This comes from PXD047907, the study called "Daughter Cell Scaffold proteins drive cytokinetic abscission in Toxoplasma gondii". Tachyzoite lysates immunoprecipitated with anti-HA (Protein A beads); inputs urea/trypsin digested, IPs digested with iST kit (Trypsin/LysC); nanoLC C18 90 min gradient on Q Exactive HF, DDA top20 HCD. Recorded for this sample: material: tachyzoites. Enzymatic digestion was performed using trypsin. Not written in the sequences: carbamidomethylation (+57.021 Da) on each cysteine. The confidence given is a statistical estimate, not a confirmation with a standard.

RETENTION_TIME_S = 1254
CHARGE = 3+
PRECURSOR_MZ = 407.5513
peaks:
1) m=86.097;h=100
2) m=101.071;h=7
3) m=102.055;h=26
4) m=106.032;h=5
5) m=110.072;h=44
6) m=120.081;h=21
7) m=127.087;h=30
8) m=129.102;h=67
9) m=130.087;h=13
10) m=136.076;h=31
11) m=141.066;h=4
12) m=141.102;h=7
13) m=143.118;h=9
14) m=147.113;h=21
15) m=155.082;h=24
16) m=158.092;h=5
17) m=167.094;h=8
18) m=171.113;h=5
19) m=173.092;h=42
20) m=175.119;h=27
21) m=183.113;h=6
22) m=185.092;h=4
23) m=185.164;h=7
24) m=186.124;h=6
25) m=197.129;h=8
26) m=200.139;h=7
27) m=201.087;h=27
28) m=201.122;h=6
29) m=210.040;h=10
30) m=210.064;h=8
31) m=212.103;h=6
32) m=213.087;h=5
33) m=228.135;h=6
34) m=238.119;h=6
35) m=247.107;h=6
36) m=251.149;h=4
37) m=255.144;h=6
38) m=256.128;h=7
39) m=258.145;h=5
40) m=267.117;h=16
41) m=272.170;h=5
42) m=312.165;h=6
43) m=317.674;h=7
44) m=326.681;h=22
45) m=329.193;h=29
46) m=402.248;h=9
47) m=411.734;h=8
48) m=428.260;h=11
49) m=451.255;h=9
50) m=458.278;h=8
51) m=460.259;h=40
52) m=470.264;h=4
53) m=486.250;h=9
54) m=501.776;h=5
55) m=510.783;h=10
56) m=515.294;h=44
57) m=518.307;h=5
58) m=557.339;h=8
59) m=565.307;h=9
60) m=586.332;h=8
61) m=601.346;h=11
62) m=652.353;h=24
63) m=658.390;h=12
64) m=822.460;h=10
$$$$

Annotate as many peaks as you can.
y1	175.119
y3	329.193
y4	428.260
y5	515.294
y6	652.353
y6(2+)	326.681
y8	822.460
y8(2+)	411.734
y9(2+)	460.259
y10(2+)	510.783
b2	201.087
y1-NH3	158.092
y3-NH3	312.165
y6-H2O(2+)	317.674
y9-H2O(2+)	451.255
y10-H2O(2+)	501.776
b10-H2O(2+)	486.250
a2	173.092
PG-CO internal	127.087
GL-CO internal	143.118
PG internal	155.082
GL internal	171.113
VP internal	197.129
TPG-H2O internal	238.119
LH internal	251.149
TPG internal	256.128
L/I immonium	86.097
E immonium	102.055
H immonium	110.072

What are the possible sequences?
{"AETPGLHSVPGR": "secure"}

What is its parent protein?
Putative U5 snRNP-associated subunit (TGGT1_205220, S7UTZ4), residues 44 to 55.